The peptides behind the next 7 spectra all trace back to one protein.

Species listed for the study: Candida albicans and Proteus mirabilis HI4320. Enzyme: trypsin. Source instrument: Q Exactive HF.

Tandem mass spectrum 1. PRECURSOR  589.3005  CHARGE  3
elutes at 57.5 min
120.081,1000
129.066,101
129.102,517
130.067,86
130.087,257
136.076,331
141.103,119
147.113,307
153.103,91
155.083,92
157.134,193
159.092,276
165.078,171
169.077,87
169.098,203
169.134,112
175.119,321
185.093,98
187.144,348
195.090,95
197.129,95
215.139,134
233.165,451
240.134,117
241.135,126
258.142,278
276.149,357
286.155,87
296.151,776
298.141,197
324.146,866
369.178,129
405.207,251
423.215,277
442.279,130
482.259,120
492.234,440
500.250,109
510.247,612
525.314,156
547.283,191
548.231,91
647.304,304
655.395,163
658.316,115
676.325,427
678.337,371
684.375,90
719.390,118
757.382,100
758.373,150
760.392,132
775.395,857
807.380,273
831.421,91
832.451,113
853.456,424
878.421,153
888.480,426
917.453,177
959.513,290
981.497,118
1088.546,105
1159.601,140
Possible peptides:
#1 HWVSPAEAIVERDEK: 0.99
Peak identities:
m/z 147.113: y1
m/z 547.283: y4
m/z 676.325: y5
m/z 775.395: y6
m/z 888.480: y7
m/z 959.513: y8
m/z 1159.601: y10
m/z 324.146: b2
m/z 423.215: b3
m/z 510.247: b4
m/z 678.337: b6
m/z 807.380: b7
m/z 878.421: b8
m/z 129.102: y1-H2O
m/z 130.087: y1-NH3
m/z 258.142: y2-H2O
m/z 130.067: y2-NH3(2+)
m/z 658.316: y5-H2O
m/z 757.382: y6-H2O
m/z 758.373: y6-NH3
m/z 405.207: b3-H2O
m/z 492.234: b4-H2O
m/z 296.151: a2
m/z 141.103: PA-CO internal
m/z 169.098: PA internal
m/z 185.093: SP internal
m/z 286.155: WV internal
m/z 298.141: PAE internal
m/z 369.178: PAEA internal
m/z 482.259: PAEAI internal
m/z 500.250: VERD internal
m/z 159.092: imm. W

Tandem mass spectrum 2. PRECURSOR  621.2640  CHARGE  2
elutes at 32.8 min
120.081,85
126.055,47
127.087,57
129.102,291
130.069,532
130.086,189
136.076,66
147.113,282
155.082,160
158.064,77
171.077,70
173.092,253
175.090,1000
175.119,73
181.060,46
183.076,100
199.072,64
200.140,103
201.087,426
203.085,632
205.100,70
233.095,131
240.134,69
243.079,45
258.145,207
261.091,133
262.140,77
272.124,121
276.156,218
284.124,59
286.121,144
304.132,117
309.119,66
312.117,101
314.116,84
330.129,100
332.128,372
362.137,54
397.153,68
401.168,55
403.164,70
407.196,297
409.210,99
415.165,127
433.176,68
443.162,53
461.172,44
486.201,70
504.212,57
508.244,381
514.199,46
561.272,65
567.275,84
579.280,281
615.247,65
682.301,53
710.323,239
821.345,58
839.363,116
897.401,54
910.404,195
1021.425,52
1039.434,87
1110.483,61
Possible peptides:
#1 MAEAEMATMEK: 0.99
Peak identities:
m/z 147.113: y1
m/z 276.156: y2
m/z 407.196: y3
m/z 508.244: y4
m/z 579.280: y5
m/z 710.323: y6
m/z 839.363: y7
m/z 910.404: y8
m/z 1039.434: y9
m/z 1110.483: y10
m/z 203.085: b2
m/z 332.128: b3
m/z 403.164: b4
m/z 129.102: y1-H2O
m/z 130.086: y1-NH3
m/z 258.145: y2-H2O
m/z 561.272: y5-H2O
m/z 821.345: y7-H2O
m/z 1021.425: y9-H2O
m/z 314.116: b3-H2O
m/z 514.199: b5-H2O
m/z 175.090: a2
m/z 304.132: a3
m/z 155.082: AT-H2O internal
m/z 173.092: AT internal
m/z 183.076: AE-H2O internal
m/z 201.087: AE internal
m/z 205.100: TM-CO internal
m/z 233.095: TM internal
m/z 243.079: EM-H2O internal
m/z 261.091: EM internal
m/z 272.124: AEA internal
m/z 312.117: EAE-H2O internal
m/z 330.129: EAE internal
m/z 362.137: TME internal
m/z 401.168: AEAE internal
m/z 433.176: EMAT internal
m/z 461.172: EAEM internal

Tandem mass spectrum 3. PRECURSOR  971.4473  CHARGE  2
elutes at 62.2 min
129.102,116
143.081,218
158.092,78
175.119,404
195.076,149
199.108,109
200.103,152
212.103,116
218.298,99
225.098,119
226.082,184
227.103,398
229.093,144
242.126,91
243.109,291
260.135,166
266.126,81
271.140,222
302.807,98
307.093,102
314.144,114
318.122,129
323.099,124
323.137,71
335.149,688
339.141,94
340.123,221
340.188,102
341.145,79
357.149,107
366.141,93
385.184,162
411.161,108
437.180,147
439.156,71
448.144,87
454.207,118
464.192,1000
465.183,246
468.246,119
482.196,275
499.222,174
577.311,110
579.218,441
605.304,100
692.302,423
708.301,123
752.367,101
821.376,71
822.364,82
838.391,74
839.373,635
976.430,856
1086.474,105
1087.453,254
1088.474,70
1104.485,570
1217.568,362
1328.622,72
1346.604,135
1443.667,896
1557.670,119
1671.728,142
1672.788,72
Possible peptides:
#1 AAQNNPEIQHFIDEC(cam)R: 0.99
Peak identities:
m/z 175.119: y1
m/z 335.149: y2
m/z 464.192: y3
m/z 579.218: y4
m/z 692.302: y5
m/z 839.373: y6
m/z 976.430: y7
m/z 1104.485: y8
m/z 1217.568: y9
m/z 1346.604: y10
m/z 1443.667: y11
m/z 143.081: b2
m/z 271.140: b3
m/z 385.184: b4
m/z 499.222: b5
m/z 158.092: y1-NH3
m/z 318.122: y2-NH3
m/z 1086.474: y8-H2O
m/z 1087.453: y8-NH3
m/z 482.196: b5-NH3
m/z 708.301: b7-NH3
m/z 821.376: b8-NH3
m/z 199.108: PE-CO internal
m/z 200.103: AQ internal
m/z 212.103: NP internal
m/z 227.103: PE internal
m/z 229.093: NN internal
m/z 243.109: QN internal
m/z 266.126: QH internal
m/z 314.144: AQN internal
m/z 340.188: PEI internal
m/z 341.145: NPE internal
m/z 357.149: QNN internal
m/z 454.207: QNNP internal
m/z 468.246: PEIQ internal
m/z 605.304: PEIQH internal
m/z 752.367: PEIQHF internal

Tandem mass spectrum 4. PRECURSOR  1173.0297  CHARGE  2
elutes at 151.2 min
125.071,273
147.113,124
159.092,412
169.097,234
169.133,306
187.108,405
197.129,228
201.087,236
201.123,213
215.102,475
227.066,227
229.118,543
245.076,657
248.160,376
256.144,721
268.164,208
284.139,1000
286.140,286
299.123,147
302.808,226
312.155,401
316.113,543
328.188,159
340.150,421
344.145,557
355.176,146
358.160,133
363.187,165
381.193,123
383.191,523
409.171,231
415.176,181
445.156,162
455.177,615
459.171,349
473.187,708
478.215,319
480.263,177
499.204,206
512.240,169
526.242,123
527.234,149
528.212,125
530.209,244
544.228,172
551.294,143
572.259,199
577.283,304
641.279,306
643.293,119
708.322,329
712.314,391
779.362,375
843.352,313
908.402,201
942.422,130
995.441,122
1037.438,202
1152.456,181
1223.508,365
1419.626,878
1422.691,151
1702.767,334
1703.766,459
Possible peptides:
#1 EDIDVAPWPVADEEAMVDDTK: 0.99
Peak identities:
m/z 147.113: y1
m/z 248.160: y2
m/z 363.187: y3
m/z 478.215: y4
m/z 577.283: y5
m/z 708.322: y6
m/z 779.362: y7
m/z 908.402: y8
m/z 1037.438: y9
m/z 1223.508: y11
m/z 1419.626: y13
m/z 1702.767: y15
m/z 245.076: b2
m/z 358.160: b3
m/z 473.187: b4
m/z 572.259: b5
m/z 643.293: b6
m/z 227.066: b2-H2O
m/z 340.150: b3-H2O
m/z 455.177: b4-H2O
m/z 268.164: VAP internal
m/z 286.140: DVA internal
m/z 316.113: ADE internal
m/z 328.188: IDV internal
m/z 344.145: DID internal
m/z 355.176: APW internal
m/z 381.193: PWP internal
m/z 383.191: DVAP internal
m/z 445.156: ADEE internal
m/z 480.263: PWPV internal
m/z 551.294: PWPVA internal
m/z 641.279: PVADEE internal
m/z 159.092: imm. W
m/z 1703.766: y15 iso1

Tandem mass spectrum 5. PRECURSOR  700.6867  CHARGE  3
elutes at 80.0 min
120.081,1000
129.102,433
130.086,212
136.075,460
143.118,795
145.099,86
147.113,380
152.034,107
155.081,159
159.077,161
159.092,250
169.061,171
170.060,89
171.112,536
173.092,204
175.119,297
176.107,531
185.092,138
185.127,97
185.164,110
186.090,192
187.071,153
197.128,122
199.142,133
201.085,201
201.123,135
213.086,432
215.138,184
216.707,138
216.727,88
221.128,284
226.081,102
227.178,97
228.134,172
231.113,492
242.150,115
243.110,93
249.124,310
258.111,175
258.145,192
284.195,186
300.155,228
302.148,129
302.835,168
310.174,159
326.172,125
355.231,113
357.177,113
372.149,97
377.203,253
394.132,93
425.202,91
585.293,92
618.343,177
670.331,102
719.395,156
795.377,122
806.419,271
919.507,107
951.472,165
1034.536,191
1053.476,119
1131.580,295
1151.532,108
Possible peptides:
#1 AVIADAEGNQPDLSTGALTEK: 0.99
Peak identities:
m/z 147.113: y1
m/z 377.203: y3
m/z 618.343: y6
m/z 719.395: y7
m/z 806.419: y8
m/z 919.507: y9
m/z 1034.536: y10
m/z 1131.580: y11
m/z 171.112: b2
m/z 284.195: b3
m/z 355.231: b4
m/z 670.331: b7
m/z 129.102: y1-H2O
m/z 130.086: y1-NH3
m/z 258.145: y2-H2O
m/z 143.118: a2
m/z 242.150: GAL internal
m/z 300.155: IAD internal
m/z 326.172: PDL internal
m/z 372.149: AEGN internal

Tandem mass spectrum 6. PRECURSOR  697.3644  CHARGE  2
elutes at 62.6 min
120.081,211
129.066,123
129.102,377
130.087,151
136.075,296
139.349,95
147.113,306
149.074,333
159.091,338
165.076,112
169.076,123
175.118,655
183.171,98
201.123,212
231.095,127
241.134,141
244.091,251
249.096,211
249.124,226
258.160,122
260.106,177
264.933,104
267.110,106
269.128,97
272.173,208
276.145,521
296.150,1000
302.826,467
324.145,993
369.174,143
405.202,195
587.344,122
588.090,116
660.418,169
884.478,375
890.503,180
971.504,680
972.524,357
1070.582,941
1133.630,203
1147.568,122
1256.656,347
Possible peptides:
#1 HWVSPAEAIVER: 0.99
Peak identities:
m/z 175.118: y1
m/z 587.344: y5
m/z 884.478: y8
m/z 971.504: y9
m/z 1070.582: y10
m/z 1256.656: y11
m/z 324.145: b2
m/z 405.202: b3-H2O
m/z 296.150: a2
m/z 369.174: PAEA internal
m/z 159.091: imm. W

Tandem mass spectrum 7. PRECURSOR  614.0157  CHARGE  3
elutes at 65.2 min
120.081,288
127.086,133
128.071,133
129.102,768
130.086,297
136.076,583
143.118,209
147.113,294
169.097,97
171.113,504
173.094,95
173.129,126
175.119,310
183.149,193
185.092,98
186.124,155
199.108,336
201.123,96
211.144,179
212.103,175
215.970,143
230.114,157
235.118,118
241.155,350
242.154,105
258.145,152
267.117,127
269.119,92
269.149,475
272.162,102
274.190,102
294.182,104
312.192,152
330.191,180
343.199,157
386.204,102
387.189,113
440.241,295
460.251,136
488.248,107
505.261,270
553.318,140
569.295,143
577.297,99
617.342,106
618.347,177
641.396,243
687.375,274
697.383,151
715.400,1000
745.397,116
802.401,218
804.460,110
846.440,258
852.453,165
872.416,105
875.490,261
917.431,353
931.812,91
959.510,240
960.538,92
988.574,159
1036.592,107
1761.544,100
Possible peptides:
#1 KGIATGLYAIHPLTQEK: 0.99
Peak identities:
m/z 147.113: y1
m/z 505.261: y4
m/z 618.347: y5
m/z 715.400: y6
m/z 852.453: y7
m/z 1036.592: y9
m/z 186.124: b2
m/z 641.396: b7
m/z 804.460: b8
m/z 875.490: b9
m/z 988.574: b10
m/z 129.102: y1-H2O
m/z 130.086: y1-NH3
m/z 258.145: y2-H2O
m/z 386.204: y3-H2O
m/z 387.189: y3-NH3
m/z 697.383: y6-H2O
m/z 169.097: b2-NH3
m/z 312.192: b7-H2O(2+)
m/z 212.103: ATG-H2O internal
m/z 230.114: ATG internal
m/z 272.162: TGL internal
m/z 343.199: LTQ internal
m/z 569.295: PLTQE internal
m/z 136.076: imm. Y

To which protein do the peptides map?
Leucine--tRNA ligase (leuS, B4EV14, Proteus mirabilis).

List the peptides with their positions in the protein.
AAQNNPEIQHFIDECR (271-286), MAEAEMATMEK (290-300), KGIATGLYAIHPLTQEK (301-317), AVIADAEGNQPDLSTGALTEK (358-378), HWVSPAEAIVER (584-595), HWVSPAEAIVERDEK (584-598), EDIDVAPWPVADEEAMVDDTK (780-800).

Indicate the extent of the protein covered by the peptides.
They cover 12% of the protein, 101 of its 860 residues.